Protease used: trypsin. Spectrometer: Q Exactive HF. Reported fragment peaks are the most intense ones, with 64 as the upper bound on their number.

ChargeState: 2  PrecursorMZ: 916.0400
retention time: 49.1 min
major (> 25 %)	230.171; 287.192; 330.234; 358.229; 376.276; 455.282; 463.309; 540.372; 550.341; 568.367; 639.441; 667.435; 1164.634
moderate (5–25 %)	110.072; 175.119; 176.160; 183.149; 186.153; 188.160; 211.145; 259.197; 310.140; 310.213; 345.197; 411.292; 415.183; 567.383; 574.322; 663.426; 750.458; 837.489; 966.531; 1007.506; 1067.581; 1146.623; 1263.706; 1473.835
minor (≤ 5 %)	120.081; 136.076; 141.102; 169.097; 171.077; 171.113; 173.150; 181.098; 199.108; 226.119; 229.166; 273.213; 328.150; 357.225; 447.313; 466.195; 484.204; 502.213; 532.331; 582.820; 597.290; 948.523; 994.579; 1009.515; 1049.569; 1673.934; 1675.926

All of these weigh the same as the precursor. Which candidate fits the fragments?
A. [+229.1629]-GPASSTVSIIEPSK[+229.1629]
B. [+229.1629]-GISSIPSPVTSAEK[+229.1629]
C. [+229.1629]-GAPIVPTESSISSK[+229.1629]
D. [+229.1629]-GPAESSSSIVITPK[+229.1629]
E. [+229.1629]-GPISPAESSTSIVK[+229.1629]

C, i.e. [+229.1629]-GAPIVPTESSISSK[+229.1629]. The number of matched b and y ions is 4 for A, 2 for B, 18 for C, 3 for D and 2 for E.

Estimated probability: 0.99
Explained peaks: 376.276 [y1], 463.309 [y2], 550.341 [y3], 663.426 [y4], 750.458 [y5], 837.489 [y6], 966.531 [y7], 1067.581 [y8], 1164.634 [y9], 582.820 [y9^2+], 1263.706 [y10], 1473.835 [y12], 287.192 [b1], 358.229 [b2], 455.282 [b3], 568.367 [b4], 667.435 [b5], 994.579 [b8], 532.331 [y3-H2O], 948.523 [y7-H2O], 1049.569 [y8-H2O], 1146.623 [y9-H2O], 259.197 [a1], 330.234 [a2], 540.372 [a4], 639.441 [a5], 141.102 [int(AP-CO)], 169.097 [int(AP)], 171.113 [int(PT-CO)], 181.098 [int(PT-H2O)], 183.149 [int(PI-CO)], 199.108 [int(PT)], 211.145 [int(PI)], 310.140 [int(PTE-H2O)], 310.213 [int(PIV)], 328.150 [int(PTE)], 415.183 [int(PTES)], 502.213 [int(PTESS)], 230.171 [cleaved tag]